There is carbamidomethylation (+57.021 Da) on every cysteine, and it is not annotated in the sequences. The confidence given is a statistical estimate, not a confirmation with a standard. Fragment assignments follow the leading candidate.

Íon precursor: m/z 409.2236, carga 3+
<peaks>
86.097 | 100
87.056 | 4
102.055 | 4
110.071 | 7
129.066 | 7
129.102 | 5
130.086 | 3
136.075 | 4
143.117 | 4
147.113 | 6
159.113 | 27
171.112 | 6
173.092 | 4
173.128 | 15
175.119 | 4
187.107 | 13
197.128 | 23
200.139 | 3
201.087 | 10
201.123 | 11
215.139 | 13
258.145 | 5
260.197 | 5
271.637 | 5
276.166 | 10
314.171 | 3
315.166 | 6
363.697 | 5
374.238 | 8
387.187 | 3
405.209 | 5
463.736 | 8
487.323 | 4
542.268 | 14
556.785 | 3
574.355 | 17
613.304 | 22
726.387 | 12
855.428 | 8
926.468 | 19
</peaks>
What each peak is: 175.119 y1 +R, 276.166 y2 +T, 405.209 y3 +E, 542.268 y4 +H, 271.637 y4 2+, 613.304 y5 +A, 726.387 y6 +L, 363.697 y6 2+, 855.428 y7 +E, 926.468 y8 +A, 463.736 y8 2+, 556.785 y10 2+ +SV, 201.123 b2 +IS, 173.128 a2, 143.117 internal VA-CO, 159.113 internal SV-CO, 171.112 internal VA, 173.092 internal AE-CO, 187.107 internal SV, 201.087 internal AE, 258.145 internal SVA, 314.171 internal AEL, 387.187 internal SVAE, 86.097 imm(L/I), 102.055 imm(E), 110.071 imm(H)
Shortlist:
#1 ISVAELAHETR	99%
Formula: C52H88N16O18
Calculated mass: 1224.6463 Da
Bond coverage: 10 of 10
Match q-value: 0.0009
Measured neutral mass: 1224.649 Da
Order not fixed by the main ion series: none

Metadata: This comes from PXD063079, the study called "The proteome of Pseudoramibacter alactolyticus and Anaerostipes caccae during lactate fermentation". The study covers Anaerostipes caccae and Pseudoramibacter alactolyticus. Proteins were proteolysed with trypsin. Peptides were fragmented with HCD and the spectra were recorded on Q Exactive.